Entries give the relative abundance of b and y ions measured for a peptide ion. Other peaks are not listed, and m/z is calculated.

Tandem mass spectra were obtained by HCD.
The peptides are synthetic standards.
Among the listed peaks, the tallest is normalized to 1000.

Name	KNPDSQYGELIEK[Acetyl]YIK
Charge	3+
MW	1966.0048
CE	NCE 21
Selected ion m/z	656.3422
MZ           rel_int      assignment
--------------------------------------
147.113      300          y_1
243.145      50           b_2
260.197      110          y_2
335.661      30           b_6++
361.708      40           y_5++
417.193      80           b_7++
418.250      240          y_6++
423.260      160          y_3
445.704      140          b_8++
455.225      40           b_4
474.792      220          y_7++
510.225      390          b_9++
539.313      30           y_8++
542.257      20           b_5
566.767      420          b_10++
567.824      50           y_9++
593.366      220          y_4
623.309      170          b_11++
649.356      100          y_10++
670.315      380          b_6
687.830      60           b_12++
722.408      1000         y_5
772.883      120          b_13++
833.379      210          b_7
835.492      940          y_6
854.415      160          b_14++
862.941      50           y_14++
890.400      140          b_8
910.957      120          b_15++
948.576      380          y_7
1019.443     580          b_9
1077.619     120          y_8
1132.527     340          b_10
1134.641     210          y_9
1245.611     30           b_11
1297.704     40           y_10

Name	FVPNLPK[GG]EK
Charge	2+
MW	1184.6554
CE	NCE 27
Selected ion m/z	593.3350
MZ           rel_int      assignment
--------------------------------------
147.113      30           y_1
247.144      70           b_2
470.267      1000         y_7++
518.293      20           y_3
519.801      10           y_8++
571.324      20           b_5
615.346      340          y_4
728.430      100          y_5
842.473      70           y_6
939.526      330          y_7

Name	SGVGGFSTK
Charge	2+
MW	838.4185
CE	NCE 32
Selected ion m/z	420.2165
MZ           rel_int      assignment
--------------------------------------
145.061      110          b_2
147.113      40           y_1
244.129      50           b_3
248.160      80           y_2
301.151      10           b_4
335.193      100          y_3
348.190      30           y_7++
482.261      40           y_4
539.282      120          y_5
596.304      1000         y_6
695.372      130          y_7
752.394      80           y_8

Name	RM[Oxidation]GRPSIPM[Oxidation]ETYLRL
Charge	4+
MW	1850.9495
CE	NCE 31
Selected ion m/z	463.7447
MZ           rel_int      assignment
--------------------------------------
132.102      20           y_1
259.137      10           b_4++
282.679      20           y_4++
288.203      80           y_2
304.501      30           b_8+++
351.179      80           b_6++
353.513      20           b_9+++
401.287      220          y_3
407.721      1000         b_7++
430.209      30           b_11+++
456.248      20           b_8++
519.768      20           y_8++
529.765      180          b_9++
564.350      450          y_4
644.810      30           b_11++
665.398      150          y_5
794.441      100          y_6

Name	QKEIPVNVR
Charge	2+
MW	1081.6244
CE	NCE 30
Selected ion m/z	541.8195
MZ           rel_int      assignment
--------------------------------------
175.119      30           y_1
257.161      20           b_2
292.679      20           y_5++
386.203      50           b_3
388.230      20           y_3
477.790      50           y_8++
487.299      20           y_4
499.287      20           b_4
584.352      1000         y_5
697.436      160          y_6
826.478      340          y_7

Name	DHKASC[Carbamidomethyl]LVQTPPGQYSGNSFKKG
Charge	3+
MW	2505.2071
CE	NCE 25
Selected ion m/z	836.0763
MZ           rel_int      assignment
--------------------------------------
204.134      44           y_2
253.093      156          b_2
332.229      44           y_3
381.188      67           b_3
452.225      22           b_4
456.224      67           b_8++
520.253      89           b_9++
570.777      200          b_10++
619.303      22           b_11++
683.841      1000         y_13++
734.365      89           y_14++
760.370      44           b_14++
798.394      200          y_15++
812.372      44           b_7
824.426      111          y_8
911.440      89           b_8
987.489      44           y_9
1028.002     44           y_19++
1039.499     67           b_9
1063.520     111          y_20++
1127.568     133          y_21++
1140.547     156          b_10
1172.569     44           y_11
1269.622     111          y_12
1366.675     156          y_13

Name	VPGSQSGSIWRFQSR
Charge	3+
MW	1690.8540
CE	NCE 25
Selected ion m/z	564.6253
MZ           rel_int      assignment
--------------------------------------
197.128      83           b_2
568.802      83           y_9++
612.318      167          y_10++
676.347      125          y_11++
719.863      167          y_12++
748.374      1000         y_13++
796.900      500          y_14++

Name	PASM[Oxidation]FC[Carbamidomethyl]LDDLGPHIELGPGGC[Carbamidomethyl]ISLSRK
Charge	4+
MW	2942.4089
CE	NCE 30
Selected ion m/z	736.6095
MZ           rel_int      assignment
--------------------------------------
147.113      80           y_1
169.097      180          b_2
256.129      70           b_3
295.685      80           y_5++
352.227      90           y_6++
390.246      150          y_3
403.165      60           b_4
432.242      80           y_7++
460.753      90           y_8++
503.330      160          y_4
537.790      180          y_10++
550.233      40           b_5
566.301      100          y_11++
574.310      20           y_16+++
590.362      1000         y_5
593.317      30           y_17+++
622.843      30           y_12++
631.012      260          y_18+++
669.354      30           y_19+++
687.364      60           y_13++
703.446      320          y_6
729.313      80           b_13++
743.906      30           y_14++
745.391      60           y_21+++
798.735      30           y_22+++
812.435      60           y_15++
847.758      70           y_23+++
850.376      90           b_15++
860.962      60           y_16++
863.477      100          y_7
889.473      120          y_17++
906.918      70           b_16++
920.498      100          y_8
925.780      30           y_25+++
935.429      340          b_17++
946.015      30           y_18++
977.520      160          y_9
1003.528     60           y_19++
1012.466     30           b_19++
1040.977     100          b_20++
1053.402     150          b_9
1061.042     100          y_20++
1074.572     30           y_10
1117.583     30           y_21++
1120.992     50           b_21++
1197.599     60           y_22++

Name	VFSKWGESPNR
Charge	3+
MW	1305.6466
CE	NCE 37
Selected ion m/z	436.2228
MZ           rel_int      assignment
--------------------------------------
175.119      200          y_1
193.611      50           y_3++
247.144      40           b_2
289.162      40           y_2
386.215      250          y_3
473.247      510          y_4
487.246      80           y_8++
530.762      30           y_9++
602.289      110          y_5
604.296      20           y_10++
659.311      910          y_6
845.390      1000         y_7
973.485      50           y_8
1060.517     20           y_9